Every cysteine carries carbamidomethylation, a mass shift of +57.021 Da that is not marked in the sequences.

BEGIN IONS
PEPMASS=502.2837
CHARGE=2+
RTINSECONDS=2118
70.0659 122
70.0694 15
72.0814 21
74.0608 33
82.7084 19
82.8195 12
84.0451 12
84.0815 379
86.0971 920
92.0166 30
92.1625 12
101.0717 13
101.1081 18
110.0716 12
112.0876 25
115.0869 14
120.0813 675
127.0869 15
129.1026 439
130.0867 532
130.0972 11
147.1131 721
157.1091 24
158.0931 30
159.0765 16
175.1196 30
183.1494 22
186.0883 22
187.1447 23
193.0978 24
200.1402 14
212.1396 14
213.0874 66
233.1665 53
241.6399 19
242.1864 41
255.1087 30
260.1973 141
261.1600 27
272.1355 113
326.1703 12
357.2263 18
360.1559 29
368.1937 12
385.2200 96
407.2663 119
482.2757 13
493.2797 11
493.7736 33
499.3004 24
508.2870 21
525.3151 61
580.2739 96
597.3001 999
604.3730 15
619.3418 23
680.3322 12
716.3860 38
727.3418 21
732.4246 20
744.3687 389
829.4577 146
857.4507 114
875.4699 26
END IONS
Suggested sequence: RDLPDFLK, high
Modifications: none; Theoretical neutral mass: 1002.5498 Da; Precursor mass error: +3.0 ppm; Backbone bonds with an ion: 6 of 7; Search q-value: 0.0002; Measured neutral mass: 1002.553 Da
Ion assignments:
597.3001: b5+
86.0971: Imm-L/I
147.1131: y1+
120.0813: Imm-F
130.0867: y1-NH3+
129.1026: y1-H2O+
744.3687: b6+
84.0815: Imm-K-NH3
829.4577: a7+
260.1973: y2+
70.0659: Imm-P
407.2663: y3+
857.4507: b7+
272.1355: b2+
580.2739: b5-NH3+
385.2200: b3+
213.0874: int(PD)
233.1665: int(FL-CO)
242.1864: y2-H2O+
493.7736: precursor-NH3++
255.1087: b2-NH3+
360.1559: int(PDF)
261.1600: int(FL)
112.0876: Imm-R-NH3
619.3418: y5+
727.3418: b6-NH3+
732.4246: y6+
241.6399: b4++
357.2263: a3+
101.1081: Imm-K
482.2757: b4+
326.1703: int(DLP)
368.1937: b3-NH3+
493.2797: precursor-H2O++

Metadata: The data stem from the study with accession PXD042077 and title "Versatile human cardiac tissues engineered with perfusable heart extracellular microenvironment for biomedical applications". The sample originates from Sus scrofa domesticus. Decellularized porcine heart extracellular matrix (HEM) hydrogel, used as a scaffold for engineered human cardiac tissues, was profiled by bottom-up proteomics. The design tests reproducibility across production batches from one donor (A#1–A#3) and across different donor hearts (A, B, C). The sample: material: decellularized heart extracellular matrix hydrogel. The proteins were cleaved with trypsin. Peptides were fragmented with HCD and the spectra were recorded on Q Exactive HF.